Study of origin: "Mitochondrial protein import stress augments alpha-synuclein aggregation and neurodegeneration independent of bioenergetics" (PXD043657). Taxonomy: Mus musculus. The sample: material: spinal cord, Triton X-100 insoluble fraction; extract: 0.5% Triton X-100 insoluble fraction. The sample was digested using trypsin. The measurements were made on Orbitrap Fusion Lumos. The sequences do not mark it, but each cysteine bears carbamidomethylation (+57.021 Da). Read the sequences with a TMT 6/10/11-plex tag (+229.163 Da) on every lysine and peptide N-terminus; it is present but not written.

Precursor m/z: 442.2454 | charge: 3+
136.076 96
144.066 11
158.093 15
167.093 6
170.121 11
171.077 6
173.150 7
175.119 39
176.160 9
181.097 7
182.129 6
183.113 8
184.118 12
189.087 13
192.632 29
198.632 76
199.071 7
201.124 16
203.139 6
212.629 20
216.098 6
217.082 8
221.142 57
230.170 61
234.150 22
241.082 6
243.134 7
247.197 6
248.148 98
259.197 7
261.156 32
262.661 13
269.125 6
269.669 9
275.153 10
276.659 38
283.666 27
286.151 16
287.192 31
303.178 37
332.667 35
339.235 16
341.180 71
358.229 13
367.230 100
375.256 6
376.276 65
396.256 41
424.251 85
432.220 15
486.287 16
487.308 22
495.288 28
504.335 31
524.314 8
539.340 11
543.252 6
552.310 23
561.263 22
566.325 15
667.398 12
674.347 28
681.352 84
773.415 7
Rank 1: GHQVIEEQR
Estimated confidence: 99%
PTMs: only the fixed ones
Calculated mass: 1323.7098 Da
Precursor mass error: +3.4 ppm
Protein match: Pleckstrin homology-like domain family B member 1 (Phldb1, Q6PDH0)
Observed mass: 1323.714 Da
Order taken from the database: none
Fragment assignments:
175.119 y1
303.178 y2
432.220 y3
561.263 y4
674.347 y5
773.415 y6
287.192 b1
424.251 b2
212.629 b2++
552.310 b3
276.659 b3++
158.093 y1-NH3
286.151 y2-NH3
543.252 y4-H2O
259.197 a1
396.256 a2
524.314 a3
230.170 intact tag